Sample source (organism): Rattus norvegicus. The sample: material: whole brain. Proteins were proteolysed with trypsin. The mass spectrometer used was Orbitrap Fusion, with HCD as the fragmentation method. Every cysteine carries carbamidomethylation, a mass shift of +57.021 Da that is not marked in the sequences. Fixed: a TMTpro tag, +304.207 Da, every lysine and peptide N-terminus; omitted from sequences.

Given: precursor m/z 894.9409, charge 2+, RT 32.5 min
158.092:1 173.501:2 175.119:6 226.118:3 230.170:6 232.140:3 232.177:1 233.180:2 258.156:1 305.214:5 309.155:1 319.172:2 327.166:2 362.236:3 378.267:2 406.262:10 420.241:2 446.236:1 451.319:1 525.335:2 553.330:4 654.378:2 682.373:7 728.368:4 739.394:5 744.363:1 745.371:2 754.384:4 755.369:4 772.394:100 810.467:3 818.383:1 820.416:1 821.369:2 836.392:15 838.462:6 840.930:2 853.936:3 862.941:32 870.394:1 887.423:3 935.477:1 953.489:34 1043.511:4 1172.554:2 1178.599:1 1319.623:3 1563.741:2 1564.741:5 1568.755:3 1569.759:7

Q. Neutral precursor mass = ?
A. M = (m/z − 1.00728) × 2 = 1787.867 Da.

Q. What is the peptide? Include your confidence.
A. TFEGVDPQTTSM[Oxidation]R
P(correct): 99%

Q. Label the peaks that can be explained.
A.
* 175.119 = y1
* 836.392 = y7
* 406.262 = b1
* 553.330 = b2
* 682.373 = b3
* 739.394 = b4
* 838.462 = b5
* 953.489 = b6
* 1178.599 = b8
* 158.092 = y1-NH3
* 258.156 = y2-CH4SO
* 446.236 = y4-CH4SO
* 772.394 = y7-CH4SO
* 818.383 = y7-H2O
* 887.423 = y8-CH4SO
* 1043.511 = y10-CH4SO
* 1172.554 = y11-CH4SO
* 1319.623 = y12-CH4SO
* 935.477 = b6-H2O
* 378.267 = a1
* 525.335 = a2
* 654.378 = a3
* 810.467 = a5
* 862.941 = precursor-CH4SO(2+)
* 309.155 = internal-PQT-H2O
* 327.166 = internal-PQT
* 305.214 = tag ion

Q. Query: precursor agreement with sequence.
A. A theoretical m/z of 894.9415 puts the error at -0.7 ppm.

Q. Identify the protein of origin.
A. Rab GDP dissociation inhibitor alpha (Gdi1, P50398), residues 157 to 169.

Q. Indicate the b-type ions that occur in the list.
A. b1, b2, b3, b4, b5, b6 and b8.

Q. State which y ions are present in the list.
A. y1 and y7.